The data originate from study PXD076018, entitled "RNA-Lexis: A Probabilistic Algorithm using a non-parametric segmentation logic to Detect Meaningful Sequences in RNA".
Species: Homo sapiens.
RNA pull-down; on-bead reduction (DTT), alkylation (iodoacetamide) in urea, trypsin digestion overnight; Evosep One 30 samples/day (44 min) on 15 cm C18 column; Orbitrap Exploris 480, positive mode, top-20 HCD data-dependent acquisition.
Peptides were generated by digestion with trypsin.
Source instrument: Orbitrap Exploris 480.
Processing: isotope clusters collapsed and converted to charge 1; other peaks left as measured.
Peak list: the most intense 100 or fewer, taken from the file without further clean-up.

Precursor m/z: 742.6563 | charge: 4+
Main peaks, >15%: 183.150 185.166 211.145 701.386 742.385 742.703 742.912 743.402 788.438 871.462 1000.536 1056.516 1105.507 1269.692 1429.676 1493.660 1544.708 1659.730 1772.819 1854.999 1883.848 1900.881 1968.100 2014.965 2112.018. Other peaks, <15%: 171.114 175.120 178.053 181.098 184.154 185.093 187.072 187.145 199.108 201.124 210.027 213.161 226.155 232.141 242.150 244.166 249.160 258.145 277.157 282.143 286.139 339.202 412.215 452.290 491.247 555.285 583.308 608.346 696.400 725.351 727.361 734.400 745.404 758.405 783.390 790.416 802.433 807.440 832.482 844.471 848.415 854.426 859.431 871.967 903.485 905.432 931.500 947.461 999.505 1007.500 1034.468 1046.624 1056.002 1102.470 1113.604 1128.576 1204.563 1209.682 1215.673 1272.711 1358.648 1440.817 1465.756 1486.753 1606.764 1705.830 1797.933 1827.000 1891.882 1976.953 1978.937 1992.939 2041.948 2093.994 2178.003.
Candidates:
1. KPLPD(+57.02)HVSIVEPKDEILPTTPISEQK (20%)
2. K(+57.02)PLPDHVSIVEPKDEILPTTPISEQK (20%)
3. KPLPDH(+57.02)VSIVEPKDEILPTTPISEQK (15%)
4. (+57.02)-KPLPDHVSIVEPKDEILPTTPISEQK (5%)
5. anything else (40%)
Observed mass: 2966.596 Da
Labelled peaks, taking the likeliest candidate: y4 (491.247) | y6 (701.386) | y7 (802.433) | y8 (903.485) | y9 (1000.536) | y10 (1113.604) | b2 (226.155) | b5 (608.346) | b6 (745.404) | b7 (844.471) | b8 (931.500) | b11 (1272.711) | b15^2+ (871.462) | b16 (1854.999) | b17 (1968.100) | y2-NH3 (258.145) | y11-NH3 (1209.682) | a16 (1827.000) | PKDEI internal (583.308) | b15^2+ isotope (871.967)